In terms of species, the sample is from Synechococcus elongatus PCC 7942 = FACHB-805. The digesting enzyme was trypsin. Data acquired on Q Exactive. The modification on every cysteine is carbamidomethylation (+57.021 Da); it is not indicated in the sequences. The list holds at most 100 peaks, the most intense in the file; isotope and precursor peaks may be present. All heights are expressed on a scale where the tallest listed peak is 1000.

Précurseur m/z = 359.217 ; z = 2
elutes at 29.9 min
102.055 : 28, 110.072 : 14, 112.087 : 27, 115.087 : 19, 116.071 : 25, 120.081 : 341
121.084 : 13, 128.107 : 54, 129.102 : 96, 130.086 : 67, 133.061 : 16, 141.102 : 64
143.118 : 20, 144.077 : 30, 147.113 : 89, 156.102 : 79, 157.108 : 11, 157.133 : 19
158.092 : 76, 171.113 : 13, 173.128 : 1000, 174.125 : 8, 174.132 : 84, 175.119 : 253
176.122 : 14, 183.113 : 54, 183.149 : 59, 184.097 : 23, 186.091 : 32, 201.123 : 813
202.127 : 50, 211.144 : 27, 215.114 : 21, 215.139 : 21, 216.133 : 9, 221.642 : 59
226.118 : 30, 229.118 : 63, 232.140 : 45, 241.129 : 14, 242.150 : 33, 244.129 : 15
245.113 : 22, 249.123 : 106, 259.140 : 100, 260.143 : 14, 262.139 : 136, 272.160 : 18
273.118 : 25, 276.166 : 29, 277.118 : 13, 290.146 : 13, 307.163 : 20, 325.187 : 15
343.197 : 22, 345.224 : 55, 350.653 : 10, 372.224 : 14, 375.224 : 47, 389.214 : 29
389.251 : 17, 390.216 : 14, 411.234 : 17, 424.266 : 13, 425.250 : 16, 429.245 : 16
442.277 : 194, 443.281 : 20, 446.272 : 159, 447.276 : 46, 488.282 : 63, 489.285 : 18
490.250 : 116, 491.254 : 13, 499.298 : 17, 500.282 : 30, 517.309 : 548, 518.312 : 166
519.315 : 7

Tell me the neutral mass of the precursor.
Result 716.419 Da; calc: (m/z − 1.00728) × 2.

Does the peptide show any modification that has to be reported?
No reportable modification.

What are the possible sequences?
* SLAGLTR, very high, 98%

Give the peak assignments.
175.12 = y1+, 276.17 = y2+, 389.25 = y3+, 446.27 = y4+, 517.31 = y5+, 201.12 = b2+, 272.16 = b3+, 157.11 = y1-H2O+, 158.09 = y1-NH3+, 259.14 = y2-NH3+, 372.22 = y3-NH3+, 429.25 = y4-NH3+, 499.30 = y5-H2O+, 500.28 = y5-NH3+, 183.11 = b2-H2O+, 173.13 = a2+, 143.12 = internal GL-CO, 171.11 = internal GL, 215.14 = internal LT, 242.15 = internal LAG, 343.20 = internal AGLT, 112.09 = imm(R-NH3), 174.13 = a2+ 13C, 176.12 = y1+ 13C, 202.13 = b2+ 13C, 260.14 = y2-NH3+ 13C, 447.28 = y4+ 13C, 518.31 = y5+ 13C, 519.32 = y5+ 13C2

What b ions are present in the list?
b2 and b3.